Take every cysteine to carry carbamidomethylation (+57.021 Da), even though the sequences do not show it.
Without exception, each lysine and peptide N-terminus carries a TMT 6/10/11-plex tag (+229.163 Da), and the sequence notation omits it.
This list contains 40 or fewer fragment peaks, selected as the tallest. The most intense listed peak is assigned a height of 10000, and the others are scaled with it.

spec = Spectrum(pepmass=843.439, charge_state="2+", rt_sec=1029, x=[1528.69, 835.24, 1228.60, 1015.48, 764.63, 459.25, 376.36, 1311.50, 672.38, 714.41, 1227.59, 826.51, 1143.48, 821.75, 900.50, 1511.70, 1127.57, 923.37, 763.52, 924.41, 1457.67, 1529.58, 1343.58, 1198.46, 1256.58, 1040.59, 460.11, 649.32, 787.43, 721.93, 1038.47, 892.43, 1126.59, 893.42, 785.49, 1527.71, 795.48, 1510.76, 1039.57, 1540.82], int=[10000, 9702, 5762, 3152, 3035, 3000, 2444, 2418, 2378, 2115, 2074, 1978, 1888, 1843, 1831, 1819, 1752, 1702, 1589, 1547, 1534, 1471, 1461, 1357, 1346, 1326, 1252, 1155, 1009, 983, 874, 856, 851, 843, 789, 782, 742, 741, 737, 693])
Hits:
1. NDTSFENCIK (confidence 0.99)
PTMs: only the fixed ones; Calculated mass: 1684.8496 Da; Intensity explained: 30%; Cleavages seen: 6 of 9; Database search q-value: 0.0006; Organism: Escherichia coli
Identified fragments: [(376.36, "y1"), (459.25, "b2"), (460.11, "b2+i"), (649.32, "y3"), (763.52, "y4"), (835.24, "parent-NH3(2+)"), (892.43, "y5"), (923.37, "b6"), (1126.59, "y7"), (1227.59, "y8")]

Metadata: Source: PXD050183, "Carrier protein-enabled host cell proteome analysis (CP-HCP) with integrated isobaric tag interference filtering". The specimen is from Escherichia coli. Sample conditions: strain: DH5-alpha; material: cell lysate digest; medium: LB broth. The digesting enzyme was trypsin. Run on Orbitrap Fusion, fragmented with CID. Fragment tolerance: 0.5 m/z.